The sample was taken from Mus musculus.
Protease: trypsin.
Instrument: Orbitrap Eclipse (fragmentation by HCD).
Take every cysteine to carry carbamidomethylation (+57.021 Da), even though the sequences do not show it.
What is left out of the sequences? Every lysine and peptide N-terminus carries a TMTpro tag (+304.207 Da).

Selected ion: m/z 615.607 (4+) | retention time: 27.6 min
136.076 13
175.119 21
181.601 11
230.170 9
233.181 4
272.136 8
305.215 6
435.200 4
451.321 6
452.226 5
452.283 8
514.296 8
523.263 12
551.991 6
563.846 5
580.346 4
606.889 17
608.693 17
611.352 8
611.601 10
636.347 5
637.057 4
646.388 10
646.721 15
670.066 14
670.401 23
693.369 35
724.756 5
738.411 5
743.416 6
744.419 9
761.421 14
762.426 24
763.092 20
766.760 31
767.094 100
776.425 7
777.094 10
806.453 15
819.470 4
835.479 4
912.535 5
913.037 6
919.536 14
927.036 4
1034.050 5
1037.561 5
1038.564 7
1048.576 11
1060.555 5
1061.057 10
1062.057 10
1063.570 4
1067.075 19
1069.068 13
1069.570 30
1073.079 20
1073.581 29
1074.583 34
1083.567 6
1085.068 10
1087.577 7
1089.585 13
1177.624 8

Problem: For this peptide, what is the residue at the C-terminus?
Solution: Arginine, symbol R.

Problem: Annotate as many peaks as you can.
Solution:
y1 175.119
y3 452.226
y4 523.263
y5 636.347
y6 693.369
y7 806.453
y8 919.536
y9 1048.576
y10 1177.624
b1 452.283
b2 580.346
b5²⁺ 563.846
b8³⁺ 514.296
b9³⁺ 551.991
b11²⁺ 912.535
b11³⁺ 608.693
b12³⁺ 646.388
b13³⁺ 670.066
y2-NH3 272.136
y3-NH3 435.200
p-NH3⁴⁺ 611.352
immonium Y 136.076
tag ion 305.215
p-NH3⁴⁺ M+1 611.601
b12³⁺ M+1 646.721
b13³⁺ M+1 670.401
b11²⁺ M+1 913.037

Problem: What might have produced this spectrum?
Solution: FQGGKREELIGIAYNR [high]

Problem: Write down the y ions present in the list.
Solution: y1, y3, y4, y5, y6, y7, y8, y9 and y10.

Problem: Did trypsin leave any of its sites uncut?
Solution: missed=2; after K5 and R6.

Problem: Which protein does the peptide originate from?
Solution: Fermitin family homolog 2 (Fermt2, Q8CIB5), residues 577 to 592.